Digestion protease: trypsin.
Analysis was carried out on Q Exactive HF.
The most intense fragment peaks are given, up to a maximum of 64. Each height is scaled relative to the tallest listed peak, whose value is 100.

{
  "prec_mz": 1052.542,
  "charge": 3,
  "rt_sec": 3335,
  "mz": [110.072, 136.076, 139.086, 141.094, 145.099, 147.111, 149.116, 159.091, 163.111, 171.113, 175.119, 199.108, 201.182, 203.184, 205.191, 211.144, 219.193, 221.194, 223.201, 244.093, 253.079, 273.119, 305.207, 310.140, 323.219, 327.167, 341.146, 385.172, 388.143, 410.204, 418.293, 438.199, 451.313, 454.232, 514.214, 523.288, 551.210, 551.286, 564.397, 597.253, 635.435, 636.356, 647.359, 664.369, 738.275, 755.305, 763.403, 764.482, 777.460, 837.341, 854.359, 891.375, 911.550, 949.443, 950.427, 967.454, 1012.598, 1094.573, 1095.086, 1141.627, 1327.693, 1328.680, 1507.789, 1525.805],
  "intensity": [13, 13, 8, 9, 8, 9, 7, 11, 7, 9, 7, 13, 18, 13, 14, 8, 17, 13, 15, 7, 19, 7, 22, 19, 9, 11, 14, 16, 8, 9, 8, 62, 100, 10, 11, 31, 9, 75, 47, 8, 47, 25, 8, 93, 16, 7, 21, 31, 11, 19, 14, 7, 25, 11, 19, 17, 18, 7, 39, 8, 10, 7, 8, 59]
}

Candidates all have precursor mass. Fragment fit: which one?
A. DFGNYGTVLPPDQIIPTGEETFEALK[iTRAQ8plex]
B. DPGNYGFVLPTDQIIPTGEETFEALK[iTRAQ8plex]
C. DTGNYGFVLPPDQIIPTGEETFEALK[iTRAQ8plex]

Answer: C
How many b and y ions match? 15 for A, 11 for B and 17 for C.

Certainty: 0.99
Ion assignments: 451.313 [y1] | 564.397 [y2] | 635.435 [y3] | 764.482 [y4] | 911.550 [y5] | 1012.598 [y6] | 1141.627 [y7] | 1327.693 [y9] | 664.369 [y9²⁺] | 1525.805 [y11] | 763.403 [y11²⁺] | 1095.086 [y17²⁺] | 388.143 [b4] | 551.210 [b5] | 755.305 [b7] | 854.359 [b8] | 967.454 [b9] | 1507.789 [y11-H2O] | 738.275 [b7-NH3] | 837.341 [b8-NH3] | 949.443 [b9-H2O] | 950.427 [b9-NH3] | 171.113 [internal PT-CO] | 199.108 [internal PT] | 211.144 [internal LP] | 244.093 [internal DQ] | 273.119 [internal TGN] | 310.140 [internal PPD] | 341.146 [internal PDQ] | 385.172 [internal PTGE] | 438.199 [internal PPDQ] | 454.232 [internal PDQI] | 514.214 [internal PTGEE] | 551.286 [internal PPDQI] | 136.076 [immonium Y]